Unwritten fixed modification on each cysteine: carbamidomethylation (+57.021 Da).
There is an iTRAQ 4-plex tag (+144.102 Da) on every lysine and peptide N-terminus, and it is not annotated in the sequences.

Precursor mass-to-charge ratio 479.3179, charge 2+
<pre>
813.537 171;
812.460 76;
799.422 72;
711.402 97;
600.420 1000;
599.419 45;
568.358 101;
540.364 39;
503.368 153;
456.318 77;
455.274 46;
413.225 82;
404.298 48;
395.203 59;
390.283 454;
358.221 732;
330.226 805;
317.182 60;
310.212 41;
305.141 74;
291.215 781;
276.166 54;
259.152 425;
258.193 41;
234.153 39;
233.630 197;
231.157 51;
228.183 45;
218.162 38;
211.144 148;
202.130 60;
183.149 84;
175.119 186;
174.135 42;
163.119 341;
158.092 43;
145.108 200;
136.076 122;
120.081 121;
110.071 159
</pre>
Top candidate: GGVPLVK
ID confidence: very strong, 99%
Chemical formula: C39[13C]6H80N10[15N]2O10
Precursor mass error: -5.2 ppm
Share of listed intensity explained: 70%
From protein: Eukaryotic translation initiation factor 3 subunit C (Eif3c, Q8R1B4)
Protein positions: 304-310
Neutral mass: 956.621 Da
Order taken from the database: none
Interpreted peaks: 291.215 [y1], 390.283 [y2], 503.368 [y3], 600.420 [y4], 202.130 [b1], 259.152 [b2], 358.221 [b3], 455.274 [b4], 568.358 [b5], 174.135 [a1], 231.157 [a2], 330.226 [a3], 540.364 [a5], 183.149 [int PL-CO], 211.144 [int PL], 310.212 [int VPL], 145.108 [tag ion]

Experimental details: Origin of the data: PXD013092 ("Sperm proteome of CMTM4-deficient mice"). Taxonomy: Mus musculus. Experimental condition: material: sperm; itraq mix: Cmtm4 knockout and wild type. Protein cleavage by trypsin. Instrument: Q Exactive.